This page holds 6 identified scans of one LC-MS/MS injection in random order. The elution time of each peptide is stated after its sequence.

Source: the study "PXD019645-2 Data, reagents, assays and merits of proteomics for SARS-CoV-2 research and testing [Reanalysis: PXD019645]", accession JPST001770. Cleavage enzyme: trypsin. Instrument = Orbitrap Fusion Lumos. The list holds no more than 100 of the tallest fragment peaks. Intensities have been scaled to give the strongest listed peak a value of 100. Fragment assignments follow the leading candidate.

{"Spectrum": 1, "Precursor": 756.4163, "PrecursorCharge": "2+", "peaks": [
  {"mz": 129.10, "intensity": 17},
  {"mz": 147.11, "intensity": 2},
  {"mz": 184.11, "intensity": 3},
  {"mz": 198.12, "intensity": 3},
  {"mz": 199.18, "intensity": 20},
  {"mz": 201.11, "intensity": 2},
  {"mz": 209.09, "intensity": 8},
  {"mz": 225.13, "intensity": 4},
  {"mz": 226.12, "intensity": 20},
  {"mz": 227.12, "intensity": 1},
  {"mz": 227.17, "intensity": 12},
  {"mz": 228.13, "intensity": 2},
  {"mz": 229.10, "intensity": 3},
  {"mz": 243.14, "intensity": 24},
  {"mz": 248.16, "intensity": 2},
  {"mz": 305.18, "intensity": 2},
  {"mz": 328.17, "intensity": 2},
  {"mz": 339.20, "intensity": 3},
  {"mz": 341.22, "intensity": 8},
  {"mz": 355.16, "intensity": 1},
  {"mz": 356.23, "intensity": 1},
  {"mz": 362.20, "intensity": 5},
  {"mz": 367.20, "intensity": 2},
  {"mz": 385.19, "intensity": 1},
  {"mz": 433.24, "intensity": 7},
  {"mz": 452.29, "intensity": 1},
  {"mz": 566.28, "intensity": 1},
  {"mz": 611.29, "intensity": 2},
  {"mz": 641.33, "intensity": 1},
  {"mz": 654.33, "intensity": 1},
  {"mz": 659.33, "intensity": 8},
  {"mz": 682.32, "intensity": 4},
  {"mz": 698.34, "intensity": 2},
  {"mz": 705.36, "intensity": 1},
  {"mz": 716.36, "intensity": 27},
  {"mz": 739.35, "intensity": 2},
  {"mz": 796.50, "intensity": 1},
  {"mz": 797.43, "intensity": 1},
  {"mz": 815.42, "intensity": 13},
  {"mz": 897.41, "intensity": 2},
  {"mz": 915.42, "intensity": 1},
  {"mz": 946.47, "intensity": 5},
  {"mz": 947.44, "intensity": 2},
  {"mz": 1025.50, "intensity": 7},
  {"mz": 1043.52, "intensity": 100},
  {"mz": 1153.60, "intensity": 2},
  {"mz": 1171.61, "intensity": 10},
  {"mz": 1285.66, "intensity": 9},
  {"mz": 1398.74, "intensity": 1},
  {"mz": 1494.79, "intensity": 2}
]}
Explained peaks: 147.11 (y1 +K); 248.16 (y2 +T); 305.18 (y3 +G); 362.20 (y4 +G); 433.24 (y5 +A); 659.33 (y7 +PE); 716.36 (y8 +G); 815.42 (y9 +V); 946.47 (y10 +M); 1043.52 (y11 +P); 1171.61 (y12 +K); 1285.66 (y13 +N); 1398.74 (y14 +I); 227.17 (b2 +LI); 341.22 (b3 +N); 129.10 (y1-H2O); 641.33 (y7-H2O); 698.34 (y8-H2O); 1025.50 (y11-H2O); 1153.60 (y12-H2O); 452.29 (b4-NH3); 199.18 (a2); 201.11 (internal-PM-CO); 228.13 (internal-IN); 229.10 (internal-PM); 243.14 (internal-NK); 328.17 (internal-PMV); 355.16 (internal-GPEA); 385.19 (internal-PMVG); 611.29 (internal-PMVGPE)
Call: LINKPMVGPEAGGTK, secure, 99%
RT (min): 6.3

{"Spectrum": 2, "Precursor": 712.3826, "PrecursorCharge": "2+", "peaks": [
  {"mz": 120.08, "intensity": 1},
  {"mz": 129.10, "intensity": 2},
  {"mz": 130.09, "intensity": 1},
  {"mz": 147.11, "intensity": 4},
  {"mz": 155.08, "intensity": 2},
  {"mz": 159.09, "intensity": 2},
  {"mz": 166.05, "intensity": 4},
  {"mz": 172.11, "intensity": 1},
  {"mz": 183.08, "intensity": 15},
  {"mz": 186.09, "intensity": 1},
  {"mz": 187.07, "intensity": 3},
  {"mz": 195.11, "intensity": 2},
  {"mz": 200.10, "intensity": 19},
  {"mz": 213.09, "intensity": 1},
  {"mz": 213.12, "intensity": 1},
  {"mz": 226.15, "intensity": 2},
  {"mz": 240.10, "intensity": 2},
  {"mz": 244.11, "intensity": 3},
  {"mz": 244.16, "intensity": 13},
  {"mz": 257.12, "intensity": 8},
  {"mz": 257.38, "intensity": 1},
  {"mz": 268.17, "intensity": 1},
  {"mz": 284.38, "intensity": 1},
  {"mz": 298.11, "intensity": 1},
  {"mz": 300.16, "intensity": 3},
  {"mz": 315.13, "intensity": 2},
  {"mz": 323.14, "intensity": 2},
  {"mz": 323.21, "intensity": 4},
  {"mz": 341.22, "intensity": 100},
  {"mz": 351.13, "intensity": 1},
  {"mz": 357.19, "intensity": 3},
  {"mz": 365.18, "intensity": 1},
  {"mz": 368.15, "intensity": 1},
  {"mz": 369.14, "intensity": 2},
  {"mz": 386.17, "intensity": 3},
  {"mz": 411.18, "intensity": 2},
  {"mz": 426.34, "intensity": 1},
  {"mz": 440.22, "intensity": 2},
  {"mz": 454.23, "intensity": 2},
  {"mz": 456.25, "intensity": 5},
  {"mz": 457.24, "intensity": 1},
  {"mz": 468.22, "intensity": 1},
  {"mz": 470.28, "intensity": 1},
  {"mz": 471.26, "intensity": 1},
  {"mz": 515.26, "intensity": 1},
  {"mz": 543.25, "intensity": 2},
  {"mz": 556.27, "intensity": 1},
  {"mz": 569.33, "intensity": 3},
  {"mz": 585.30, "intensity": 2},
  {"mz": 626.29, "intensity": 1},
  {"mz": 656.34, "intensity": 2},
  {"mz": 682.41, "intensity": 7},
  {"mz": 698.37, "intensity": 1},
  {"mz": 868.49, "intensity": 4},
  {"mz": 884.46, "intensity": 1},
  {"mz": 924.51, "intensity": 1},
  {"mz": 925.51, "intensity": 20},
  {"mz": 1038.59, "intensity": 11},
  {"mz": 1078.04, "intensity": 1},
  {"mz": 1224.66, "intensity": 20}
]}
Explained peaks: 147.11 (y1 +K); 244.16 (y2 +P); 341.22 (y3 +P); 456.25 (y4 +D); 569.33 (y5 +L); 682.41 (y6 +L); 868.49 (y7 +W); 925.51 (y8 +G); 1038.59 (y9 +L); 1224.66 (y11 +GE); 200.10 (b2 +AQ); 257.12 (b3 +G); 386.17 (b4 +E); 556.27 (b6 +LG); 129.10 (y1-H2O); 130.09 (y1-NH3); 226.15 (y2-H2O); 323.21 (y3-H2O); 183.08 (b2-NH3); 240.10 (b3-NH3); 368.15 (b4-H2O); 369.14 (b4-NH3); 172.11 (a2); 186.09 (internal-QG); 187.07 (internal-GE); 195.11 (internal-PP); 213.09 (internal-DP); 244.11 (internal-GW); 300.16 (internal-GEL); 315.13 (internal-QGE); 470.28 (internal-LGWL); 159.09 (immonium W)
Call: AQGELGWLLDPPK, secure, 99%
RT (min): 14.4

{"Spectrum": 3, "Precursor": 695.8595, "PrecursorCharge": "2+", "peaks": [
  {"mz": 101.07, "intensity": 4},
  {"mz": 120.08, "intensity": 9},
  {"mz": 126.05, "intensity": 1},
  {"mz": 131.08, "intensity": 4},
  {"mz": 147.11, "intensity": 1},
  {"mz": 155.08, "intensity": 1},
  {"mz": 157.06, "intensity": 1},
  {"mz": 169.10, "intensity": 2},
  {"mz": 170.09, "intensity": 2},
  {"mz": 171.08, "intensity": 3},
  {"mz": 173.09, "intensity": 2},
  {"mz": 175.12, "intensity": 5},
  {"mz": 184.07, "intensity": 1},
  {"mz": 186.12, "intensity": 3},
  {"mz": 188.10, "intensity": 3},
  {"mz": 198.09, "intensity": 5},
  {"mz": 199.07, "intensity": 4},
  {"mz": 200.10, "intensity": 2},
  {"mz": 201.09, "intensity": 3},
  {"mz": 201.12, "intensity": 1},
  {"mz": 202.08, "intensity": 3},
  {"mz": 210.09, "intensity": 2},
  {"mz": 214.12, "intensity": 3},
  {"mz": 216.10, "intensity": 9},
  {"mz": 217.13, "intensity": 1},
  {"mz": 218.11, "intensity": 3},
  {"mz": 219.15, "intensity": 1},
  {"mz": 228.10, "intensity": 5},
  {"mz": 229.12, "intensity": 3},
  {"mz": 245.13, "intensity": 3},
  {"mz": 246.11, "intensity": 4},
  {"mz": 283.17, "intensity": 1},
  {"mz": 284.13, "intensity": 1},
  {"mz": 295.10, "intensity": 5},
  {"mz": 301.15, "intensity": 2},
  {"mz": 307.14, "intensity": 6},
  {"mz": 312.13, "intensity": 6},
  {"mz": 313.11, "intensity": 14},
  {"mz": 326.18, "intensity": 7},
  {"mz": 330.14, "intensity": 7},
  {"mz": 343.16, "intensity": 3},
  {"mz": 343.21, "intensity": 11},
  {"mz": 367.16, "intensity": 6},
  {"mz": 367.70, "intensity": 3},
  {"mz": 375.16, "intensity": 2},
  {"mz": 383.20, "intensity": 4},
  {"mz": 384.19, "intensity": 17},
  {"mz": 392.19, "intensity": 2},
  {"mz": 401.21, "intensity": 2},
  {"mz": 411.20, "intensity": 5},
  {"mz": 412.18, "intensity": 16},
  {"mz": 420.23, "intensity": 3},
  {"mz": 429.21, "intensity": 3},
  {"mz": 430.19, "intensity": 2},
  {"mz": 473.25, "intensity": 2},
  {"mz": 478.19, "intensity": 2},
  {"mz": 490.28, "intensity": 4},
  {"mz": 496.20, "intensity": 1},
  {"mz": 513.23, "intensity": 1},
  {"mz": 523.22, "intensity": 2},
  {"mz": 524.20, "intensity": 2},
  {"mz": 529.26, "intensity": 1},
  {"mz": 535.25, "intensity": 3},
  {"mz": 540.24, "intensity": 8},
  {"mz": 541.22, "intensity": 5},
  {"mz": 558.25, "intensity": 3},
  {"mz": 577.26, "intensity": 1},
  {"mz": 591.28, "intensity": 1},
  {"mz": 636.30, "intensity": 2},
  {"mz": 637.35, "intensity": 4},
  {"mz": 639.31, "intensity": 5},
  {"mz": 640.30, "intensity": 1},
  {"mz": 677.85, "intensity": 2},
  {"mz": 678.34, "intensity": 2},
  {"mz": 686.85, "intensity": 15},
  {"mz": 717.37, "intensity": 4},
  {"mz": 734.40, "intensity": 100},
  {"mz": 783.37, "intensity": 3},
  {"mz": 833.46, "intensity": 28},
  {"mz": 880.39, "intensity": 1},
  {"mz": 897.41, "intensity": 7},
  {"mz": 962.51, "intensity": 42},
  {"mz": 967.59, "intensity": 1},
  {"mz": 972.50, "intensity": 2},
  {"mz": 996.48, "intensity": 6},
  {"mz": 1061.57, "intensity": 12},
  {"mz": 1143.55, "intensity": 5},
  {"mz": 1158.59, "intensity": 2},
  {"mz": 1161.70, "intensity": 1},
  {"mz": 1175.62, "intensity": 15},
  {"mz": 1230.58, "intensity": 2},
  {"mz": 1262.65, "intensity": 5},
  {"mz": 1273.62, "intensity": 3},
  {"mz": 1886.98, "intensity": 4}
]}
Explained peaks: 175.12 (y1 +R); 343.21 (y3 +PA); 490.28 (y4 +F); 637.35 (y5 +F); 734.40 (y6 +P); 367.70 (y6(2+)); 833.46 (y7 +V); 962.51 (y8 +E); 1061.57 (y9 +V); 1175.62 (y10 +N); 1262.65 (y11 +S); 216.10 (b2 +QS); 330.14 (b3 +N); 429.21 (b4 +V); 558.25 (b5 +E); 326.18 (y3-NH3); 473.25 (y4-NH3); 717.37 (y6-NH3); 1158.59 (y10-NH3); 198.09 (b2-H2O); 199.07 (b2-NH3); 312.13 (b3-H2O); 313.11 (b3-NH3); 411.20 (b4-H2O); 412.18 (b4-NH3); 540.24 (b5-H2O); 541.22 (b5-NH3); 639.31 (b6-H2O); 640.30 (b6-NH3); 101.07 (a1); 188.10 (a2); 401.21 (a4); 686.85 (precursor-H2O(2+)); 169.10 (internal-PA); 184.07 (internal-SN-H2O); 186.12 (internal-NV-CO); 201.12 (internal-VE-CO); 202.08 (internal-SN); 214.12 (internal-NV); 217.13 (internal-PF-CO); 229.12 (internal-VE); 245.13 (internal-PF); 301.15 (internal-SNV); 343.16 (internal-NVE); 392.19 (internal-PFF); 430.19 (internal-SNVE); 120.08 (immonium F)
Call: QSNVEVPFFPAR, secure, 99%
RT (min): 12.8

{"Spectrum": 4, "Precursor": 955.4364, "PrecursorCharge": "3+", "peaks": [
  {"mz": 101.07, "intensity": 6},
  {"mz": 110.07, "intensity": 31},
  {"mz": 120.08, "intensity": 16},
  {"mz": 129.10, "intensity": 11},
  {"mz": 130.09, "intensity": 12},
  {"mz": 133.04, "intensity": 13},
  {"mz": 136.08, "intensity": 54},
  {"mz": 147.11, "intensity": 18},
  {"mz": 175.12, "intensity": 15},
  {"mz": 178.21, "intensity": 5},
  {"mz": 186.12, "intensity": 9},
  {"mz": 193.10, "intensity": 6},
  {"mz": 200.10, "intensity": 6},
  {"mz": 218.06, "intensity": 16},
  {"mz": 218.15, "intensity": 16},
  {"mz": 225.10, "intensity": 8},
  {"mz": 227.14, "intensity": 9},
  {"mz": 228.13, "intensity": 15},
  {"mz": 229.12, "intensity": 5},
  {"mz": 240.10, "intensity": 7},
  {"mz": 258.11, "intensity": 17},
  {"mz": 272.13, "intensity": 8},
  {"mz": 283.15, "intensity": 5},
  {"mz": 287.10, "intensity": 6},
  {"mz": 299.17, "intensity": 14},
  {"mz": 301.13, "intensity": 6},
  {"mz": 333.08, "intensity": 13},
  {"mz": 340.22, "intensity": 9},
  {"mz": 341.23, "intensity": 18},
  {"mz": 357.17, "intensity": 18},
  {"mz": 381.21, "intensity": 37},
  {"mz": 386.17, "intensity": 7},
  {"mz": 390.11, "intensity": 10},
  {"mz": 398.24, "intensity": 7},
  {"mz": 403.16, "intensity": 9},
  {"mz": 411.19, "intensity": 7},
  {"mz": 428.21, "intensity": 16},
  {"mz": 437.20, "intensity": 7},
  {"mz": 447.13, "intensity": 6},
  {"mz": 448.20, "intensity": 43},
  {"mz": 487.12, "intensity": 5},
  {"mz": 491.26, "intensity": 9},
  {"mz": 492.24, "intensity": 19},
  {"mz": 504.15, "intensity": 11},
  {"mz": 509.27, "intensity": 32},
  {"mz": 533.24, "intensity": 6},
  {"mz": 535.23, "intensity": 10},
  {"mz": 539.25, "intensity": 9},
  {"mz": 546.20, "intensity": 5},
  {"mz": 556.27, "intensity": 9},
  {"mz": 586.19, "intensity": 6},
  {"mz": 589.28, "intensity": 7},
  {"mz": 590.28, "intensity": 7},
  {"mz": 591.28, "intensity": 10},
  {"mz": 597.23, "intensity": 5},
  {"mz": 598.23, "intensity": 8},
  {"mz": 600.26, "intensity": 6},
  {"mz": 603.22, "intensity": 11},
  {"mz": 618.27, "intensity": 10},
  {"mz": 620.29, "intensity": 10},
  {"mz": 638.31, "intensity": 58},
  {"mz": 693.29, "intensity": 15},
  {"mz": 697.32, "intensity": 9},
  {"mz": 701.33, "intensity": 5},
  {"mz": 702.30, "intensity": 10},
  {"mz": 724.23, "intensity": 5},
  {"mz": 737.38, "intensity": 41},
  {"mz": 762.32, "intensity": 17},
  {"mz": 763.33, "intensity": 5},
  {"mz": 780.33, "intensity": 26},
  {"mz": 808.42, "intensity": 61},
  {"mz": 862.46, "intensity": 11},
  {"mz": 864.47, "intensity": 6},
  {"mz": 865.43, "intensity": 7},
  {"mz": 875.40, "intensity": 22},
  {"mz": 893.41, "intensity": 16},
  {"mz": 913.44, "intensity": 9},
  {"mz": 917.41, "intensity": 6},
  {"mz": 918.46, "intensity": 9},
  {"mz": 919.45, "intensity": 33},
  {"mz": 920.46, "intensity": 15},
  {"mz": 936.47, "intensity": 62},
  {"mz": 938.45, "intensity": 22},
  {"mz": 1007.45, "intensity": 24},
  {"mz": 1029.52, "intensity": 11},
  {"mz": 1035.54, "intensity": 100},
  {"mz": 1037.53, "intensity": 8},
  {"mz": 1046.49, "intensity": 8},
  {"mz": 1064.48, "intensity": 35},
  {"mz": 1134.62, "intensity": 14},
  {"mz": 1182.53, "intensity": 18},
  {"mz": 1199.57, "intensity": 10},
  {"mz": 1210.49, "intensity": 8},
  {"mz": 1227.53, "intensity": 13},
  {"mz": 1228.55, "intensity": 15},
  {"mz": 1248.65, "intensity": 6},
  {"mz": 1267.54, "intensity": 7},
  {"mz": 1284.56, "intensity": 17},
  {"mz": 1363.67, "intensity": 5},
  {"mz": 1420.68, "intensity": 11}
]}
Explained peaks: 147.11 (y1 +K); 218.15 (y2 +A); 381.21 (y3 +Y); 509.27 (y4 +Q); 638.31 (y5 +E); 737.38 (y6 +V); 808.42 (y7 +A); 936.47 (y8 +Q); 1035.54 (y9 +V); 1134.62 (y10 +V); 1248.65 (y11 +N); 1363.67 (y12 +D); 448.20 (b3 +FYH); 535.23 (b4 +S); 693.29 (b6 +TG); 780.33 (b7 +S); 893.41 (b8 +L); 1007.45 (b9 +N); 1064.48 (b10 +G); 1227.53 (b11 +Y); 1284.56 (b12 +G); 129.10 (y1-H2O); 130.09 (y1-NH3); 491.26 (y4-H2O); 492.24 (y4-NH3); 918.46 (y8-H2O); 919.45 (y8-NH3); 618.27 (b5-H2O); 762.32 (b7-H2O); 875.40 (b8-H2O); 1267.54 (b12-NH3); 283.15 (a2); 200.10 (internal-QA); 218.06 (internal-GC(+57.02)); 225.10 (internal-HS); 228.13 (internal-LN); 229.12 (internal-VE); 240.10 (internal-EQ-H2O); 258.11 (internal-EQ); 287.10 (internal-GDN); 299.17 (internal-VQA); 301.13 (internal-YH); 333.08 (internal-C(+57.02)GD); 357.17 (internal-VEQ); 386.17 (internal-GDNV); 390.11 (internal-GC(+57.02)GD); 398.24 (internal-VVQA); 428.21 (internal-DNVV); 447.13 (internal-C(+57.02)GDN); 101.07 (immonium Q); 110.07 (immonium H); 120.08 (immonium F); 133.04 (immonium C(cam)); 136.08 (immonium Y)
Call: FYHSTGSLNGYGC(+57.02)GDNVVQAVEQYAK, secure, 99%
RT (min): 12.7

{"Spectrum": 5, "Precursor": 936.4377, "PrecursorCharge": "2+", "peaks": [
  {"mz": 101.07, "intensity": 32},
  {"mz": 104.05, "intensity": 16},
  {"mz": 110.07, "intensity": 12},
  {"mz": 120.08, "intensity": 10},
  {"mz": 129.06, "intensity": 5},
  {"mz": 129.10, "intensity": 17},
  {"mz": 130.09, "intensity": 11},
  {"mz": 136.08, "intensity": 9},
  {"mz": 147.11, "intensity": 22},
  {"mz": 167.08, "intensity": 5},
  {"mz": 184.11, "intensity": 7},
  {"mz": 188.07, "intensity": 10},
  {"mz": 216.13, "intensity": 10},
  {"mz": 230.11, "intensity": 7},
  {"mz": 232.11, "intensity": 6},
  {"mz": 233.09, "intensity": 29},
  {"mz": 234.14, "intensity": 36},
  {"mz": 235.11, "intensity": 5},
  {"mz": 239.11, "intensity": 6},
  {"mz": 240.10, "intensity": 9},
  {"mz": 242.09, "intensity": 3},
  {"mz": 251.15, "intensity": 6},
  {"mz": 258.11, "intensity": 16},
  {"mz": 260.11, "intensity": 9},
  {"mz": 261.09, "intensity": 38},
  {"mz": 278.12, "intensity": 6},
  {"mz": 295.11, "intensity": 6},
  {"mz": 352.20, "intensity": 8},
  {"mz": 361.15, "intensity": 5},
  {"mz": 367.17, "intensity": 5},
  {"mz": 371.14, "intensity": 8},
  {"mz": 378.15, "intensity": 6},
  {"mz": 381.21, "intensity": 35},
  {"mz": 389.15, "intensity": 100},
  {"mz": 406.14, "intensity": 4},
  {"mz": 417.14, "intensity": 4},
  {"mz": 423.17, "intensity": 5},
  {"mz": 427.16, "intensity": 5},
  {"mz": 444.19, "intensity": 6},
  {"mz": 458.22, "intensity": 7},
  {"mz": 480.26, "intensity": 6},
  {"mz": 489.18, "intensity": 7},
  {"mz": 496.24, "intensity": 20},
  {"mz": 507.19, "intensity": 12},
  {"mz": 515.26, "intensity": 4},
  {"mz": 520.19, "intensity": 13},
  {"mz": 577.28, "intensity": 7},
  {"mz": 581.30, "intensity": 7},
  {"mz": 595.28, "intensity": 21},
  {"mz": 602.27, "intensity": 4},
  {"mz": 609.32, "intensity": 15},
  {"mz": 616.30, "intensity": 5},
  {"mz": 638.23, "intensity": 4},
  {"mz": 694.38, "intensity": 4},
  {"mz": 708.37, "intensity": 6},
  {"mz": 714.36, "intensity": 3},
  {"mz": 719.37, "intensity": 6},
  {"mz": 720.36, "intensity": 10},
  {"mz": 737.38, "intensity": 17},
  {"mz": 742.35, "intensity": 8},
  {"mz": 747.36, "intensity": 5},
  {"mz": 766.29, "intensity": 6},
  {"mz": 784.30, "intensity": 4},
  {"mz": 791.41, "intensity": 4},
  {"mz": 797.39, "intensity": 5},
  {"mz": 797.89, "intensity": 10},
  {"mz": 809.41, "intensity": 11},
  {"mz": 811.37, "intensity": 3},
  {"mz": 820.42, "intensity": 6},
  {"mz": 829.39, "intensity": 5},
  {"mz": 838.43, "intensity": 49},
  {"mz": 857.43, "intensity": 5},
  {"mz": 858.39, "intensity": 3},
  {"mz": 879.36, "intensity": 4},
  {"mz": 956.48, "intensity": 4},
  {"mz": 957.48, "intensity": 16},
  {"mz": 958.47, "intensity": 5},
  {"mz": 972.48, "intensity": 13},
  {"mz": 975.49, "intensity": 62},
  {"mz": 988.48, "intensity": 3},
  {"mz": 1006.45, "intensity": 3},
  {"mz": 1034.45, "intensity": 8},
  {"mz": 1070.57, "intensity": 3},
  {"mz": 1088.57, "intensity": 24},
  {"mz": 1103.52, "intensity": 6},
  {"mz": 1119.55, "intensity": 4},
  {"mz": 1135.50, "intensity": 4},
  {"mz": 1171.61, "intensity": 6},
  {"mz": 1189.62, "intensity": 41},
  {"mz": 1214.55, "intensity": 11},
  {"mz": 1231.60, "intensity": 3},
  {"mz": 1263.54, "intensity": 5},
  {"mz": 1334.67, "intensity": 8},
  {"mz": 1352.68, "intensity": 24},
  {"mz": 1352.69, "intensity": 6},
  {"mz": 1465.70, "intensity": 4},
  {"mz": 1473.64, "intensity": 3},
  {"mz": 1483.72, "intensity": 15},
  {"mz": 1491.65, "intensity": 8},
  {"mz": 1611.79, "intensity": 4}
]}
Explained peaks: 147.11 (y1 +K); 234.14 (y2 +S); 381.21 (y3 +F); 496.24 (y4 +D); 609.32 (y5 +L); 737.38 (y6 +Q); 838.43 (y7 +T); 975.49 (y8 +H); 1088.57 (y9 +L); 1189.62 (y10 +T); 1352.69 (y11 +Y); 1483.72 (y12 +M); 1611.79 (y13 +Q); 261.09 (b2 +ME); 389.15 (b3 +Q); 520.19 (b4 +M); 784.30 (b6 +YT); 1034.45 (b8 +LH); 1135.50 (b9 +T); 1263.54 (b10 +Q); 1491.65 (b12 +LD); 129.10 (y1-H2O); 130.09 (y1-NH3); 216.13 (y2-H2O); 719.37 (y6-H2O); 720.36 (y6-NH3); 820.42 (y7-H2O); 957.48 (y8-H2O); 958.47 (y8-NH3); 1070.57 (y9-H2O); 1171.61 (y10-H2O); 1334.67 (y11-H2O); 1465.70 (y12-H2O); 797.39 (y13-H2O(2+)); 797.89 (y13-NH3(2+)); 371.14 (b3-H2O); 766.29 (b6-H2O); 1473.64 (b12-H2O); 233.09 (a2); 361.15 (a3); 1006.45 (a8); 230.11 (internal-TQ); 232.11 (internal-QM-CO); 235.11 (internal-FS); 239.11 (internal-HT); 240.10 (internal-EQ-H2O); 251.15 (internal-LH); 258.11 (internal-EQ); 260.11 (internal-QM); 295.11 (internal-MY); 352.20 (internal-TLH); 367.17 (internal-HTQ); 423.17 (internal-QMY); 480.26 (internal-LHTQ); 515.26 (internal-YTLH); 101.07 (immonium Q); 104.05 (immonium M); 110.07 (immonium H); 120.08 (immonium F); 136.08 (immonium Y)
Call: MEQMYTLHTQLDFSK, secure, 99%
RT (min): 11.0

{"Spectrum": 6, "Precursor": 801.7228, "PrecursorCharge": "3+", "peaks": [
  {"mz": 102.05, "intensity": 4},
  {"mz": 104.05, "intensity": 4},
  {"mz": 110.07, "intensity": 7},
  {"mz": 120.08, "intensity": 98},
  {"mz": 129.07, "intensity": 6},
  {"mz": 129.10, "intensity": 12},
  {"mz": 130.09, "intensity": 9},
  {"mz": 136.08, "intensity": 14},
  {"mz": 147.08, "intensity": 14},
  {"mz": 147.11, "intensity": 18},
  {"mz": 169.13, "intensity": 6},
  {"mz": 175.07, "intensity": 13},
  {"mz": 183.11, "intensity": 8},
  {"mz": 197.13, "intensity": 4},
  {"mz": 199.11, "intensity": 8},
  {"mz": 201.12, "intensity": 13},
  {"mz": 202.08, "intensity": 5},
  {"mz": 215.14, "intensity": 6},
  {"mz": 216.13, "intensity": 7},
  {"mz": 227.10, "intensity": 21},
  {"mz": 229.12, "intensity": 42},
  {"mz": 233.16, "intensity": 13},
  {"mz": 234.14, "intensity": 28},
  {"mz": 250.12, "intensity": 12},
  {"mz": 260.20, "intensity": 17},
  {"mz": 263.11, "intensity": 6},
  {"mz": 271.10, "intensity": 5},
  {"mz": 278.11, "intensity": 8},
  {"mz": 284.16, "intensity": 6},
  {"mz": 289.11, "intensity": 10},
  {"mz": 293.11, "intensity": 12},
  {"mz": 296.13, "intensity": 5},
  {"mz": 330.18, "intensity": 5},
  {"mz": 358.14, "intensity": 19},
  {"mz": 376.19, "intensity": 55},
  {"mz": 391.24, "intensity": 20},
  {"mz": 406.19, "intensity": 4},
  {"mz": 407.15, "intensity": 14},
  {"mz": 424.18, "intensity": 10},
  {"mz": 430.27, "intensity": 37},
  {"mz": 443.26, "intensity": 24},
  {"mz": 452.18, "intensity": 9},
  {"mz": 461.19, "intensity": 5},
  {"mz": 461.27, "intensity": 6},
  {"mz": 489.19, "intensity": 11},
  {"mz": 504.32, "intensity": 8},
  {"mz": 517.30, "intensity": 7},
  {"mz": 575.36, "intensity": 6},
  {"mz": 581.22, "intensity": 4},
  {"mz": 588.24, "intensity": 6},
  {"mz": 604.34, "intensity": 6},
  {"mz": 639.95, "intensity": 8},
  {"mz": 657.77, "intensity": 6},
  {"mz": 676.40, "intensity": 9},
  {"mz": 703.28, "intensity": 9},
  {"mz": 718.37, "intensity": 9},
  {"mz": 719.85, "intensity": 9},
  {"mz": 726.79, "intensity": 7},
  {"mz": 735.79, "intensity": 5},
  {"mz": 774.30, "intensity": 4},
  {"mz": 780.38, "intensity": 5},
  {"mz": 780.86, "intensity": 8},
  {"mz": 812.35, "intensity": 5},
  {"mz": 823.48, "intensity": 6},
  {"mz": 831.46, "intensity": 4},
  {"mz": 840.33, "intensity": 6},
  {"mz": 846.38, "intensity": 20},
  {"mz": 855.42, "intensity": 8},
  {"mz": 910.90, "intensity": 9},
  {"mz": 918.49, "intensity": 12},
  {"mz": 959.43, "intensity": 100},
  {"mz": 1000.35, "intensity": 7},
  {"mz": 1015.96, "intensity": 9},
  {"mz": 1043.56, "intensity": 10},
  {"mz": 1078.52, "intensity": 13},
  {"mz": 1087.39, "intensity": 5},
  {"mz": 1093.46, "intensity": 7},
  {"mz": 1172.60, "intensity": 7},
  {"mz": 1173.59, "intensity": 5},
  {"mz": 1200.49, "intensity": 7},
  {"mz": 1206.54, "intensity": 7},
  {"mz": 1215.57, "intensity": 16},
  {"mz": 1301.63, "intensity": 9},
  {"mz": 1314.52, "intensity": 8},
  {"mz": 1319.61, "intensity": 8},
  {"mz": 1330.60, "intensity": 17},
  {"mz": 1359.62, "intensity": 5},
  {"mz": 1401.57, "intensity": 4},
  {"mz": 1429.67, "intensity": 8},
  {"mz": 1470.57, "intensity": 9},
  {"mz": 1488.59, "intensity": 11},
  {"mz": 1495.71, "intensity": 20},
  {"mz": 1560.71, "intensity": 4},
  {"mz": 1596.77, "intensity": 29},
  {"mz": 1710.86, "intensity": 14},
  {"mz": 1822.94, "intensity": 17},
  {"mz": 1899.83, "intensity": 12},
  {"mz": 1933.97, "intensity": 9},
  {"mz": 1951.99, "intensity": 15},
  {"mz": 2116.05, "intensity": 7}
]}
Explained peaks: 147.11 (y1 +K); 260.20 (y2 +L); 391.24 (y3 +M); 504.32 (y4 +I); 575.36 (y5 +A); 676.40 (y6 +T); 823.48 (y7 +F); 1043.56 (y9 +GY); 1172.60 (y10 +E); 1301.63 (y11 +E); 719.85 (y12(2+) +H); 1495.71 (y13 +G); 1596.77 (y14 +T); 855.42 (y15(2+) +I); 1822.94 (y16 +I); 1951.99 (y17 +E); 175.07 (b2 +SS); 289.11 (b3 +N); 452.18 (b4 +Y); 581.22 (b5 +E); 1899.83 (b17); 129.10 (y1-H2O); 130.09 (y1-NH3); 1933.97 (y17-H2O); 271.10 (b3-H2O); 147.08 (a2); 424.18 (a4); 296.13 (internal-TGH); 406.19 (internal-YEI); 407.15 (internal-NYE); 102.05 (immonium E); 104.05 (immonium M); 110.07 (immonium H); 120.08 (immonium F); 136.08 (immonium Y)
Call: SSNYEIITGHEEGYFTAIMLK, secure, 99%
RT (min): 14.1